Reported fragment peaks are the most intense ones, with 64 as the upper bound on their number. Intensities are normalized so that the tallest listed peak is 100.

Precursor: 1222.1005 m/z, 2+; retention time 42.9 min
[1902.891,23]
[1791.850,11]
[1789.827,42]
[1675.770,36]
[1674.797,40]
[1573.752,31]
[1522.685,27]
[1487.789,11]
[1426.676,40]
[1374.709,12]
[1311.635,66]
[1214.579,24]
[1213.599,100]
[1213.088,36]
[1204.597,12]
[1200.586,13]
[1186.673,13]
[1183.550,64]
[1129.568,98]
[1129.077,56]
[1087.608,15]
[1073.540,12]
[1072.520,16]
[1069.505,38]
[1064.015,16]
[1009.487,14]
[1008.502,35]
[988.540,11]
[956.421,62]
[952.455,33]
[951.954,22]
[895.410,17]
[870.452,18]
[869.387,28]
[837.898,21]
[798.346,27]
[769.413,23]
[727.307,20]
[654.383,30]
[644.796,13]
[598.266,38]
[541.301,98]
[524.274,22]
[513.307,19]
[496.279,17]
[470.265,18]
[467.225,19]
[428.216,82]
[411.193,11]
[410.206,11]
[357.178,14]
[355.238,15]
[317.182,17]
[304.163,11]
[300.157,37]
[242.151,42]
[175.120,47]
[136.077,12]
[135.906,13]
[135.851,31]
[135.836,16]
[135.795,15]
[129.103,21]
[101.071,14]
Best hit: ADLQLLDTFDKNLSAAEMYER 99%
Modified residues: none; Molecular formula: C106H167N27O37S; Precursor error: +5.2 ppm; Share of listed intensity explained: 77%; Protein match: LUD domain-containing protein (DVU_2138, Q72A59); Position in protein: 74-94; Taxon: Nitratidesulfovibrio vulgaris; Observed mass: 2442.186 Da
Annotated peaks: y1 = 175.12, y2 = 304.16, y3 = 467.23, y4 = 598.27, y5 = 727.31, y6 = 798.35, y7 = 869.39, y8 = 956.42, y9 = 1069.51, y10 = 1183.55, y11 = 1311.64, y12 = 1426.68, y13 = 1573.75, y14 = 1674.80, y14++ = 837.90, y15 = 1789.83, y15++ = 895.41, y16 = 1902.89, y16++ = 951.95, y17++ = 1008.50, y18++ = 1072.52, y19++ = 1129.08, b3 = 300.16, b4 = 428.22, b5 = 541.30, b6 = 654.38, b7 = 769.41, b8 = 870.45, b12 = 1374.71, b13 = 1487.79, y18-NH3++ = 1064.02, b4-H2O = 410.21, b4-NH3 = 411.19, b5-NH3 = 524.27, a5 = 513.31, p-H2O++ = 1213.09, p-NH3++ = 1213.60, int LQ = 242.15, int LQL = 355.24, int DLQ = 357.18, int DLQL = 470.27, Q immonium = 101.07, Y immonium = 136.08, y16++ isotope = 952.46

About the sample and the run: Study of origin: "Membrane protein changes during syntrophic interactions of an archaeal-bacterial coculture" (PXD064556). Organisms in this study: Nitratidesulfovibrio vulgaris str. Hildenborough and Methanococcus maripaludis S2. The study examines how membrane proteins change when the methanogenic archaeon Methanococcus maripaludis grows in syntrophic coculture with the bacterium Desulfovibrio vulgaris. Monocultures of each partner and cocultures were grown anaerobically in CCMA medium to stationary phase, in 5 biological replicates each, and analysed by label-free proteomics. The sample: material: whole cells; medium: CCMA medium, anaerobic, 37 °C; time: stationary phase. Peptides were produced with trypsin as the protease. MS2 spectra: HCD, acquired on Orbitrap Exploris 480.